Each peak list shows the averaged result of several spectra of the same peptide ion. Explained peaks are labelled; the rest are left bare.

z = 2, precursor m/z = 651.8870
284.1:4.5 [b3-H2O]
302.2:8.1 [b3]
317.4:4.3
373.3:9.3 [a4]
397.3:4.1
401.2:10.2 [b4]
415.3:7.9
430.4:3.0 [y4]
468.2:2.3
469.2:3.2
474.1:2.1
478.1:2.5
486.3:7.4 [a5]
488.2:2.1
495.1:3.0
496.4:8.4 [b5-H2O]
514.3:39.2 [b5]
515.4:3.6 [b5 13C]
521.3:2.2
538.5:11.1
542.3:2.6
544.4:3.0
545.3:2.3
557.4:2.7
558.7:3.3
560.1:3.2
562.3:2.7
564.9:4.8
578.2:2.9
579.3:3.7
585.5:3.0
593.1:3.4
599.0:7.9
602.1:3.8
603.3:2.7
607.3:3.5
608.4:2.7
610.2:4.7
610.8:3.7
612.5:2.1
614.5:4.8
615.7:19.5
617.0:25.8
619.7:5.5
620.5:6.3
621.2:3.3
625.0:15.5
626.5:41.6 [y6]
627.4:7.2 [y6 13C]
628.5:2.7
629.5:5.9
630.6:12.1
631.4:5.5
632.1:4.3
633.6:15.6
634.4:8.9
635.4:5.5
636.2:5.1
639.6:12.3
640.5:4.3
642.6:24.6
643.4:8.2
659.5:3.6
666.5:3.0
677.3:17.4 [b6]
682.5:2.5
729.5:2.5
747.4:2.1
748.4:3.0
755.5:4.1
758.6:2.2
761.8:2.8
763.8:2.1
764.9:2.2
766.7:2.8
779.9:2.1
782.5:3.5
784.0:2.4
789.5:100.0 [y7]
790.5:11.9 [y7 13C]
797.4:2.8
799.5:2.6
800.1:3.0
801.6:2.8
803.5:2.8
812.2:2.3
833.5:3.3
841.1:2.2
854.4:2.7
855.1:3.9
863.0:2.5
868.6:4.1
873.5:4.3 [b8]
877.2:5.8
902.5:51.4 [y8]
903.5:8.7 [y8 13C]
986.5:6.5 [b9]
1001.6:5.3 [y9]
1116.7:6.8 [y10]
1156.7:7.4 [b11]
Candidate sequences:
1. VSDVLYPVIGLK, 99%
Modified residues: none | Backbone bonds with an ion: 8 of 11 | Taxon: Schizosaccharomyces pombe | Order not shown by the fragments: V1-S2, P7-V8, G10-L11

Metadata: The sample was taken from Schizosaccharomyces pombe. Fragmentation was carried out by CID. The fragment scans are low resolution (about ±0.5 m/z).